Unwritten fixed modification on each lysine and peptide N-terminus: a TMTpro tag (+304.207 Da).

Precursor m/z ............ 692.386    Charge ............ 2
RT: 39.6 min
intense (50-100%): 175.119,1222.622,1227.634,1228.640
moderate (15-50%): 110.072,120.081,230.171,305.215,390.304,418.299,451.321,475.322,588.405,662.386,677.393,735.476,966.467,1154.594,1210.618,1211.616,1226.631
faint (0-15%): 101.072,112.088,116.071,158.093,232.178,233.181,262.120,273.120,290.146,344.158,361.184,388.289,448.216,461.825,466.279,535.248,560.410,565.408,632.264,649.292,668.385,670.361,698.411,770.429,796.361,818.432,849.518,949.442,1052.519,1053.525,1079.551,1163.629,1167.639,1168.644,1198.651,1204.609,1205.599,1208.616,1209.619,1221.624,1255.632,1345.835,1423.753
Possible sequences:
1. IGLFNSSADR [99%]
Molecular formula: C54[13C]7H99N15[15N]2O19; Calculated monoisotopic mass: 1382.7479 Da; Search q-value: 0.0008; Protein: Glycogen [starch] synthase, muscle (Gys1, Q9Z1E4); Organism: Mus musculus; Residues whose order the peaks leave open: none
Fragment annotation: 112.088 (imm(R-NH3)), 120.081 (imm(F)), 158.093 (y1-NH3), 175.119 (y1), 273.120 (y2-NH3), 290.146 (y2), 305.215 (cleaved tag), 344.158 (y3-NH3), 361.184 (y3), 390.304 (a1), 418.299 (b1), 448.216 (y4), 475.322 (b2), 535.248 (y5), 560.410 (a3), 588.405 (b3), 632.264 (y6-NH3), 649.292 (y6), 735.476 (b4), 796.361 (y7), 849.518 (b5), 949.442 (y9-NH3), 966.467 (y9)

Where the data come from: Material from Mus musculus was analysed. Conditions of this sample: run type: fraction series; material: white adipose tissue; fraction: basic pH reverse phase fraction 40. Digested with trypsin. Run on Q Exactive HF, fragmented with HCD.